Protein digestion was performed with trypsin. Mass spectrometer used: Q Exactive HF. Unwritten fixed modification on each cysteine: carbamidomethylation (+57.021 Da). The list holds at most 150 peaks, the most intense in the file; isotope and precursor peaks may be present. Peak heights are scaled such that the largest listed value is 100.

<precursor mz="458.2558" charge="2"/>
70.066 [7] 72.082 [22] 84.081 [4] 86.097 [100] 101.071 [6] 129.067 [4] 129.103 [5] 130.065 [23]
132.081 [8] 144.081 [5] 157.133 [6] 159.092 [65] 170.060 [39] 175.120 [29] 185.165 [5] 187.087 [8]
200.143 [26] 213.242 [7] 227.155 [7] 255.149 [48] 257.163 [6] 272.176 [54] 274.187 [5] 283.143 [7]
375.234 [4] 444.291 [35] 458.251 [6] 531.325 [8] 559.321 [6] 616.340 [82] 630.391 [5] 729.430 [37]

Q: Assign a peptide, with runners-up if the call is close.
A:
* WLGDAVVR (secure)

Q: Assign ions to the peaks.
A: 175.120 [y1] | 274.187 [y2] | 444.291 [y4] | 559.321 [y5] | 616.340 [y6] | 729.430 [y7] | 257.163 [y2-NH3] | 272.176 [a2] | 72.082 [imm. V] | 86.097 [imm. L/I] | 159.092 [imm. W]